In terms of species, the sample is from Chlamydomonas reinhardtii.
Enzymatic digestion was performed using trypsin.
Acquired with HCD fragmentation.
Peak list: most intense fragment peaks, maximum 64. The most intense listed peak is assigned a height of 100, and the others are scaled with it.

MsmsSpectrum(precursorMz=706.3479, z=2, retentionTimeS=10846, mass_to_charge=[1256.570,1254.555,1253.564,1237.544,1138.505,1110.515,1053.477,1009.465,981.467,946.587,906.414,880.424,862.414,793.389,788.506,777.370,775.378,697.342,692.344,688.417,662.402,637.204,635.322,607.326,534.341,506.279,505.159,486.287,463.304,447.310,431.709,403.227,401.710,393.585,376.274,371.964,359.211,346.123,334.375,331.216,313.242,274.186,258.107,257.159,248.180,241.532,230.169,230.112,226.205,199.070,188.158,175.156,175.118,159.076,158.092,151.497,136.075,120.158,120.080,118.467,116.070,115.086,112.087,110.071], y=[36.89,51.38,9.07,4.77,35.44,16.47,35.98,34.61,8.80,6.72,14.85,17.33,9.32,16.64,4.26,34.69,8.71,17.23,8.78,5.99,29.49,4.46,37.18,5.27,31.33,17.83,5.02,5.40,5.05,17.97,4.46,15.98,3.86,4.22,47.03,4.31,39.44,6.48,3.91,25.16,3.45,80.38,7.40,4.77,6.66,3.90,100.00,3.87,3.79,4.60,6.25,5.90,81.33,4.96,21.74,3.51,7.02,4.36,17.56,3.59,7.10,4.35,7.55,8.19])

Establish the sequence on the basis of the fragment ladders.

Precursor: m/z 706.3479; charge: 2+; neutral mass: 1410.681 Da.

y series (read from the C-terminus; start 19.018, water plus a proton):
y1 175.118: +156.100 = R
y2 274.186: +99.068 = V
y3 403.227: +129.041 = E
y 777.370: +374.143 = residues not identified by this step
y 906.414: +129.044 = E
y 1053.477: +147.063 = F
From the final y ion to the full peptide (MH+): 358.21 = E with the terminal +229.16

b series, N-terminal residue first, counted from a proton (1.007):
b1 359.211: +358.204 = E with the terminal +229.16
b2 506.279: +147.068 = F
b3 635.322: +129.043 = E
b4 692.344: +57.022 = G
b5 793.389: +101.045 = T
b6 880.424: +87.035 = S
b7 1009.465: +129.041 = E
b8 1138.505: +129.040 = E
Last b ion to whole peptide (MH+, less water): 255.17 = a gap that fits R + V (order open)

The peptide [TMT6plex]-EFEGTSEEVR is the match, with a theoretical mass of 1410.683 Da.

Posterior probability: 99%
Matched peaks: [(175.118, "y1"), (274.186, "y2"), (403.227, "y3"), (777.370, "y7"), (906.414, "y8"), (1053.477, "y9"), (359.211, "b1"), (506.279, "b2"), (635.322, "b3"), (692.344, "b4"), (793.389, "b5"), (880.424, "b6"), (1009.465, "b7"), (1138.505, "b8"), (158.092, "y1-NH3"), (257.159, "y2-NH3"), (775.378, "b5-H2O"), (862.414, "b6-H2O"), (331.216, "a1"), (607.326, "a3"), (981.467, "a7"), (1110.515, "a8"), (697.342, "p-H2O++"), (159.076, "int. GT"), (346.123, "int. SEE"), (112.087, "imm R-NH3"), (120.080, "imm F"), (230.169, "cleaved tag")]